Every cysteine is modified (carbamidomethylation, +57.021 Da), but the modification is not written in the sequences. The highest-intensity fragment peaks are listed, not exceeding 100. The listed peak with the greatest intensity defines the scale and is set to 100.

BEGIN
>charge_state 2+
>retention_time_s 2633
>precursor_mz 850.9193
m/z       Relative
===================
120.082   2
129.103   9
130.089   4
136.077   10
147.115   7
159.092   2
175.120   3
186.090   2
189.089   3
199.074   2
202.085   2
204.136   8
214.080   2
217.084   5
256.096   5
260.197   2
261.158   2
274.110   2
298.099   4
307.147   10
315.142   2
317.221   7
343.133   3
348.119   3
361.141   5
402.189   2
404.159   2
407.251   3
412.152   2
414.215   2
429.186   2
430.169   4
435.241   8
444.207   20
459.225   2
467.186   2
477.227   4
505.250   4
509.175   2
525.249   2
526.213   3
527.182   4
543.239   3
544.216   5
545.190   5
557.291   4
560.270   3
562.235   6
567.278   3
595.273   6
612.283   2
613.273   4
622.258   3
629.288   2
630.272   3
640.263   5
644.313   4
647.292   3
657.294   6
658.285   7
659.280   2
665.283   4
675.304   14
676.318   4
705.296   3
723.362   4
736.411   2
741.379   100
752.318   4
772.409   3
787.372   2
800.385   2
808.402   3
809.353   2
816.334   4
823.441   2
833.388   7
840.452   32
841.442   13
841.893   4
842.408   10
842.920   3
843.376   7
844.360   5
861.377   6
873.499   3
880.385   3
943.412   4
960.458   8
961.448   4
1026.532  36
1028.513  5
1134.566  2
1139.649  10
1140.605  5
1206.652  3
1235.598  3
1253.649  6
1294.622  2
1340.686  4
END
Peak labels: 129.103 y1-18, 130.089 y1-17, 147.115 y1, 159.092 imm(W), 189.089 a2, 199.074 b2-18, 202.085 int(SN), 217.084 b2, 256.096 b3-18, 274.110 b3, 298.099 int(HC), 307.147 y2, 343.133 b4-18, 361.141 b4, 414.215 int(NLW), 430.169 b5-18, 435.241 int(PSIH), 444.207 y3, 505.250 y8-17^2, 544.216 b6-18, 545.190 b6-17, 557.291 y4, 595.273 int(PSIHC), 644.313 y5, 657.294 b7-18, 658.285 b7-17, 675.304 b7, 723.362 y6-18, 741.379 y6, 833.388 a8, 840.452 y7, 841.893 precursor-18^2, 842.408 precursor-17^2, 843.376 b8-18, 844.360 b8-17, 861.377 b8, 943.412 b9-17, 960.458 b9, 1026.532 y8, 1253.649 y10, 1340.686 y11
Best candidate: DTGSSNLWVPSIHCK (99%)
Mods: only the fixed ones
Calculated mass: 1699.7988 Da
Mass error: +14.8 ppm
Explained intensity: 65%
From protein: Cathepsin D (CTSD, P07339)
Position in protein: 97-111
Protein's organism: Homo sapiens
Residues whose order the peaks leave open: D1-T2, N6-L7

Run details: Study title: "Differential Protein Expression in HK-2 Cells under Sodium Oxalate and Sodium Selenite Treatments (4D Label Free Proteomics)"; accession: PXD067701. The sample was taken from Homo sapiens. The proteins underwent trypsin digestion. Instrument used: Q Exactive. Fragmentation used: HCD.